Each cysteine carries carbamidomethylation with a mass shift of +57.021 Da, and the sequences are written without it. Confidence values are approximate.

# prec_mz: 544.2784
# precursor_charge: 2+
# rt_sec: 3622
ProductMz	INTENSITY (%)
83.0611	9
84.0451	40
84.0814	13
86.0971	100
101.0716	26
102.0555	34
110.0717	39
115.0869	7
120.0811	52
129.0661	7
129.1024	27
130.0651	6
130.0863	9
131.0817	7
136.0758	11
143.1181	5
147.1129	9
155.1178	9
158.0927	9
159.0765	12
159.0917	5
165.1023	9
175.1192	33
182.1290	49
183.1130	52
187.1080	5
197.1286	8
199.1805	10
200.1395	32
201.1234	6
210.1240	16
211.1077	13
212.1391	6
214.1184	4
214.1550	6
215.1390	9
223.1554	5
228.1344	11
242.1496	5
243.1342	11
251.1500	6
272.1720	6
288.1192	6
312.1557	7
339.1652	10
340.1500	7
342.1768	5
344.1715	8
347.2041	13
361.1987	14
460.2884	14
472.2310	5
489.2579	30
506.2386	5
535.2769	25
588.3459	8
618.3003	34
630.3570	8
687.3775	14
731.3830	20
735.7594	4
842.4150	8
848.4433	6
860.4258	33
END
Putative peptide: QVELEQWR
Reliability: high
Modified residues: none; Formula: C48H74N14O15; Intensity explained: 52%; Bonds covered: 6 of 7; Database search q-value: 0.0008; Observed mass: 1086.542 Da
Peak identities: 84.0451 is imm. E-H2O, 86.0971 is imm. L/I, 101.0716 is a1, 102.0555 is imm. E, 158.0927 is y1-NH3, 159.0917 is imm. W, 175.1192 is y1, 200.1395 is a2, 210.1240 is b2-H2O, 211.1077 is b2-NH3, 215.1390 is internal EL-CO, 228.1344 is b2, 243.1342 is internal EL, 339.1652 is b3-H2O, 340.1500 is b3-NH3, 344.1715 is y2-NH3, 361.1987 is y2, 472.2310 is y3-NH3, 489.2579 is y3, 535.2769 is prec-H2O^2, 618.3003 is y4, 731.3830 is y5, 842.4150 is y6-H2O, 860.4258 is y6

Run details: Species: Dicentrarchus labrax. Conditions of this sample: material: liver; time: 85 days of feeding. The proteins had been digested by trypsin. The instrument in this experiment was Q Exactive.